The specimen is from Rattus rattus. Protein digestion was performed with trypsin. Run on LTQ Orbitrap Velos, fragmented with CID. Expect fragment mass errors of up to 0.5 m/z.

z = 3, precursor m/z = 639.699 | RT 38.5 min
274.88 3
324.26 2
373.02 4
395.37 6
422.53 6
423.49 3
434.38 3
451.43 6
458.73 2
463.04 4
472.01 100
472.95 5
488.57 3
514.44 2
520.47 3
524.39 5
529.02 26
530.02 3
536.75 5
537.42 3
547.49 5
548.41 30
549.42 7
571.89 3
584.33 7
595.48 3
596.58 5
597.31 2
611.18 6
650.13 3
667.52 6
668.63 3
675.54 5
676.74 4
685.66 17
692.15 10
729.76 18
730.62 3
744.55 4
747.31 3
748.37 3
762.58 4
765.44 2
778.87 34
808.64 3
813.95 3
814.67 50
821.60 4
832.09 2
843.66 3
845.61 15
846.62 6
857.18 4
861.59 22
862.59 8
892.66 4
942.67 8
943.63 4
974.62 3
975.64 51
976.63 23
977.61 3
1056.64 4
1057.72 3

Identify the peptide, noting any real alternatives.
(+304.21)-ELQSVNPPEAPK(+304.21) (almost certain)

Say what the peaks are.
472.01 (y6^2), 975.64 (b6), 548.41 (y2), 529.02 (y7^2), 976.63 (b6 M+1), 861.59 (b5), 685.66 (b10^2), 845.61 (y5), 862.59 (b5 M+1), 942.67 (y6), 549.42 (y2 M+1), 451.43 (y1), 846.62 (y5 M+1), 675.54 (b3), 547.49 (b2), 943.63 (y6 M+1), 744.55 (b4-18), 1056.64 (y7), 762.58 (b4), 1057.72 (y7 M+1)

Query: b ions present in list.
b2, b3, b4, b5, b6 and b10.

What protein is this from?
G-patch domain and KOW motifs-containing protein (Gpkow, G3V8Z3, Rattus norvegicus), residues 54 to 65.